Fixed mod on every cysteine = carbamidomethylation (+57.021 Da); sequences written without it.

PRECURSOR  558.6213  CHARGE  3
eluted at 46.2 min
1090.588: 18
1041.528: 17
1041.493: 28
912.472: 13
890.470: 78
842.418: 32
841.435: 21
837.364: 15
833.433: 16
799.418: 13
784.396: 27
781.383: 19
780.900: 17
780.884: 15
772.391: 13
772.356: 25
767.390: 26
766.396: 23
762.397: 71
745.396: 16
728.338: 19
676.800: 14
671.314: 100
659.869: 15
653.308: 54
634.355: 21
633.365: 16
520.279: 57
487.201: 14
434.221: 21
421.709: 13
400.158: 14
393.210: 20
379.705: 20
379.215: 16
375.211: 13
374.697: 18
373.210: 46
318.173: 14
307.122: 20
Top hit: IADHFSIGAELFPEK
ID confidence: 99%
Elemental formula: C78H116N18O23 | Calculated monoisotopic mass: 1672.8461 Da | Mass error: -2.4 ppm | Matched intensity: 59% | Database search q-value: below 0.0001 | Observed mass: 1672.842 Da
Identified fragments:
1090.588: 18 y10
1041.528: 17 none
1041.493: 28 b10
912.472: 13 b9
890.470: 78 y8
842.418: 32 none
841.435: 21 b8
837.364: 15 none
833.433: 16 y7
799.418: 13 none
784.396: 27 b7
781.383: 19 y14^2+ 13C
780.900: 17 none
780.884: 15 y14^2+
772.391: 13 none
772.356: 25 none
767.390: 26 none
766.396: 23 b7-H2O
762.397: 71 y6
745.396: 16 none
728.338: 19 none
676.800: 14 none
671.314: 100 b6
659.869: 15 none
653.308: 54 b6-H2O
634.355: 21 none
633.365: 16 y5
520.279: 57 y4
487.201: 14 none
434.221: 21 none
421.709: 13 none
400.158: 14 none
393.210: 20 none
379.705: 20 none
379.215: 16 none
375.211: 13 none
374.697: 18 none
373.210: 46 y3
318.173: 14 none
307.122: 20 none

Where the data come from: Species sampled: Chryseobacterium nematophagum. Experimental condition: material: culture supernatant (secreted proteins); time: overnight culture; extract: TCA precipitation. Protein digestion was performed with trypsin. The peptides were measured on timsTOF HT.